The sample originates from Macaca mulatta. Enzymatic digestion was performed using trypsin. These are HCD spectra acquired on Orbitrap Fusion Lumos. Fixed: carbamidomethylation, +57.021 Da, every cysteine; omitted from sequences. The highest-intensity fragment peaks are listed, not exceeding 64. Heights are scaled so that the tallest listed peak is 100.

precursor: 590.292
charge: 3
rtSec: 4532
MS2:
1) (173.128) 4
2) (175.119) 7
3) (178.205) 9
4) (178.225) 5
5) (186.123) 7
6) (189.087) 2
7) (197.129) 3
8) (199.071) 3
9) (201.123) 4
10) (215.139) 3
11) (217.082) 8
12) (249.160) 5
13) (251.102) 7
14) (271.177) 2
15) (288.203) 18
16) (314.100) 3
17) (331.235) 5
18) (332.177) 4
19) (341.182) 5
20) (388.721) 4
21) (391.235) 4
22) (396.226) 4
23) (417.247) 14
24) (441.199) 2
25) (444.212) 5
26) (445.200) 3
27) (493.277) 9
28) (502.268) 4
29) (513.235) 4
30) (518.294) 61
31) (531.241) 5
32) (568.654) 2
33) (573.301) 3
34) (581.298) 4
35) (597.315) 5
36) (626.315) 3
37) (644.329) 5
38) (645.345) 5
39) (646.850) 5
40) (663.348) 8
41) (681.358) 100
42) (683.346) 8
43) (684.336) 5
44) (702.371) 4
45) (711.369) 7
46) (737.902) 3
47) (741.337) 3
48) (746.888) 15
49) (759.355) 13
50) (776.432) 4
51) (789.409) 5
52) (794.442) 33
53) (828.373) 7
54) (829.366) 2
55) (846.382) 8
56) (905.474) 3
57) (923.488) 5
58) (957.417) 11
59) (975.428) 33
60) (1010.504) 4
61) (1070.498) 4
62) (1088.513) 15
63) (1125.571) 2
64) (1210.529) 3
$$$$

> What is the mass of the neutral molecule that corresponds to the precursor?
In daltons, 1767.854, from (m/z − 1.00728) × 3.

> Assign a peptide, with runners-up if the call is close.
GKEESLDSELYTELR (very strong)

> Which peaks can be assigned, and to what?
173.128 int. SL-CO | 175.119 y(1)+ | 186.123 b(2)+ | 189.087 int. ES-CO | 199.071 int. ES-H2O | 201.123 int. SL | 217.082 int. ES | 271.177 y(2)-NH3+ | 288.203 y(2)+ | 332.177 y(5)-H2O++ | 341.182 y(5)++ | 388.721 y(6)-H2O++ | 417.247 y(3)+ | 444.212 b(4)+ | 513.235 b(5)-H2O+ | 518.294 y(4)+ | 531.241 b(5)+ | 626.315 b(6)-H2O+ | 644.329 b(6)+ | 663.348 y(5)-H2O+ | 681.358 y(5)+ | 741.337 b(13)++ | 759.355 b(7)+ | 776.432 y(6)-H2O+ | 794.442 y(6)+ | 828.373 b(8)-H2O+ | 829.366 b(8)-NH3+ | 846.382 b(8)+ | 905.474 y(7)-H2O+ | 923.488 y(7)+ | 957.417 b(9)-H2O+ | 975.428 b(9)+ | 1070.498 b(10)-H2O+ | 1088.513 b(10)+